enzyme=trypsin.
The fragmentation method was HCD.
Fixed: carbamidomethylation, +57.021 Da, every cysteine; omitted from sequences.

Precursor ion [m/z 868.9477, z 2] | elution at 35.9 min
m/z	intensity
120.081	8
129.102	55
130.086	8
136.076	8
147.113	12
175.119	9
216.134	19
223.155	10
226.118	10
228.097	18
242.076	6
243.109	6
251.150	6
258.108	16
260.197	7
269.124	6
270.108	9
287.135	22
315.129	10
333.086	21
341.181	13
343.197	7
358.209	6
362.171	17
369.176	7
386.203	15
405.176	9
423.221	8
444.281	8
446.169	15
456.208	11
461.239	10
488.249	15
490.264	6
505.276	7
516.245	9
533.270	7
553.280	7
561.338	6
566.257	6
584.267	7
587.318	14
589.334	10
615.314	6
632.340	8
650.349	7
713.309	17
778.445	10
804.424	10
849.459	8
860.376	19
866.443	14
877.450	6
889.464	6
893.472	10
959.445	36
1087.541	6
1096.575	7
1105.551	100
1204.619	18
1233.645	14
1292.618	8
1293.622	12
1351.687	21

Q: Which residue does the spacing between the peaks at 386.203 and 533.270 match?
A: It works out to 147.067, which fits phenylalanine (F) (residue mass 147.068).

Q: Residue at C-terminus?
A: K, that is, lysine.

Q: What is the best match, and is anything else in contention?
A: {"[Carbamyl]-KDVFVPDDKQEFVK": "firm, 99%"}

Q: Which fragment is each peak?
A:
y1: 147.113
y5: 650.349
y6: 778.445
y7: 893.472
y9: 1105.551
y9++: 553.280
y10: 1204.619
y11: 1351.687
b2: 287.135
b3: 386.203
b4: 533.270
b5: 632.340
b8: 959.445
b9: 1087.541
y1-H2O: 129.102
y1-NH3: 130.086
b2-H2O: 269.124
b2-NH3: 270.108
b3-NH3: 369.176
b4-NH3: 516.245
b5-NH3: 615.314
a3: 358.209
a4: 505.276
int. QE: 258.108
int. DVF: 362.171
int. QEF: 405.176
int. PDDK: 456.208
int. DVFV: 461.239
int. PDDKQ: 584.267
int. PDDKQE: 713.309
immonium F: 120.081

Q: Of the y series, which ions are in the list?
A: y1, y5, y6, y7, y9, y10 and y11.